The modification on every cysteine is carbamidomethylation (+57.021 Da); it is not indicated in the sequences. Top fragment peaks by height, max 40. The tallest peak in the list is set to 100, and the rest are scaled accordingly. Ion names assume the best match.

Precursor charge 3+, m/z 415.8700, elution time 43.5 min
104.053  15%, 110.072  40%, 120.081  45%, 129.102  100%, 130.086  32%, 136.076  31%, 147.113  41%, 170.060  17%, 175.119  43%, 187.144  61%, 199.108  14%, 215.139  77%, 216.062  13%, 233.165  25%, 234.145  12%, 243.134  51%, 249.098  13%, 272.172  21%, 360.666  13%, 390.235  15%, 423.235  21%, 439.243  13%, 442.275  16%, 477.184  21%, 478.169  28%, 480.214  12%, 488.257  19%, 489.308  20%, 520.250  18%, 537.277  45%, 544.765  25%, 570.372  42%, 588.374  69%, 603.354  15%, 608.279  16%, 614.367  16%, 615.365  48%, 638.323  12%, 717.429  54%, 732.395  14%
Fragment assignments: [(110.072, "imm. H"), (120.081, "imm. F"), (175.119, "y(1)"), (249.098, "b(2)-NH3"), (423.235, "y(3)"), (477.184, "b(5)-H2O"), (478.169, "b(5)-NH3"), (520.250, "y(4)-NH3"), (537.277, "y(4)"), (608.279, "b(6)"), (638.323, "y(5)")]
Candidates:
1. QHGGDLTNTFR, probability 0.90
Mods: none
Theoretical neutral mass: 1244.5898 Da
Share of listed intensity explained: 25%
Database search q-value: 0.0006
From protein: Integrin alpha-2 (Itga2, Q62469)
Position in protein: 241-251
Organism: Mus musculus
Measured neutral mass: 1244.588 Da
Order not fixed by the main ion series: Q1-L6, T9-F10

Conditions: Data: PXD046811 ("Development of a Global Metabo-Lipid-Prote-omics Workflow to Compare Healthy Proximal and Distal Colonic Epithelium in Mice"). Sample: Mus musculus. Sample details: genotype: wild type; health: healthy. Peptides were generated by digestion with trypsin. Data were collected with HCD fragmentation on Q Exactive HF-X.